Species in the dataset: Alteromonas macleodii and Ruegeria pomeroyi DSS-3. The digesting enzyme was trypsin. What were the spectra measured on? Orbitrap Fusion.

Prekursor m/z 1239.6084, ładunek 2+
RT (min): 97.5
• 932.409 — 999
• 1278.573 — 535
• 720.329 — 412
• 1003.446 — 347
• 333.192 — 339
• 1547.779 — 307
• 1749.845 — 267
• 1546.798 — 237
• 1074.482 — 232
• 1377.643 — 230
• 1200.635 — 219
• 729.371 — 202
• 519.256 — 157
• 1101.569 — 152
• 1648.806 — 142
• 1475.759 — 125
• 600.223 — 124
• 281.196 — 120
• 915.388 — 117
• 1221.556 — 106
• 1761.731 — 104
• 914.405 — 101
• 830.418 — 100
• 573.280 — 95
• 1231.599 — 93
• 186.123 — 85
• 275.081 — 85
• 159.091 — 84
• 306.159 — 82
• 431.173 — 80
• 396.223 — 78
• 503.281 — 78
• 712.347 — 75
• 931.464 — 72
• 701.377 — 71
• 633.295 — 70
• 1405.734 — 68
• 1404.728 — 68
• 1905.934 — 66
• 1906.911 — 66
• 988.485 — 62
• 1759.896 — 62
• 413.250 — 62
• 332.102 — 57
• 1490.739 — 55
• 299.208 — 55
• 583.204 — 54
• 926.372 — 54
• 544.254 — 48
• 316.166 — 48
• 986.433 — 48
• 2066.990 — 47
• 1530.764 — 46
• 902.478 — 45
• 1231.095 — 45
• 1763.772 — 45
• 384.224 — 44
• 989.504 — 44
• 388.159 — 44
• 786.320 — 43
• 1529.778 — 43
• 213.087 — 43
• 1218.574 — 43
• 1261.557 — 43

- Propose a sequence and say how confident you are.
  GKLNC(+57.02)GVTTGLVGFAAPDSNGEWK
Chance of being right: 99%

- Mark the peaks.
  159.091 imm(W), 186.123 b2, 213.087 int PD, 275.081 int NC(+57.02), 281.196 b3-H2O, 299.208 b3, 316.166 y2-NH3, 332.102 int NC(+57.02)G, 333.192 y2, 396.223 b4-NH3, 413.250 b4, 431.173 int NC(+57.02)GV, 519.256 y4, 573.280 b5, 600.223 int PDSNGE, 633.295 y5, 701.377 a7, 712.347 b7-NH3, 720.329 y6, 729.371 b7, 830.418 b8, 914.405 y8-H2O, 915.388 y8-NH3, 931.464 b9, 932.409 y8, 988.485 b10, 1003.446 y9, 1074.482 y10, 1101.569 b11, 1200.635 b12, 1221.556 y11, 1231.095 p-NH3++, 1231.599 p-NH3++ M+1, 1261.557 y12-NH3, 1278.573 y12, 1377.643 y13, 1404.728 b14, 1405.734 b14 M+1, 1475.759 b15, 1490.739 y14, 1529.778 b16-NH3, 1546.798 b16, 1648.806 y16, 1749.845 y17, 1905.934 y19

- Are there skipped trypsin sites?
  The peptide has 1, after K2.

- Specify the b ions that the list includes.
  b2, b3, b4, b5, b7, b8, b9, b10, b11, b12, b14, b15 and b16.

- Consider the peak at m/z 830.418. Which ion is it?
  mz=830.418; ion=b8; description=the first 8 residues (GKLNCGVT), charge 1+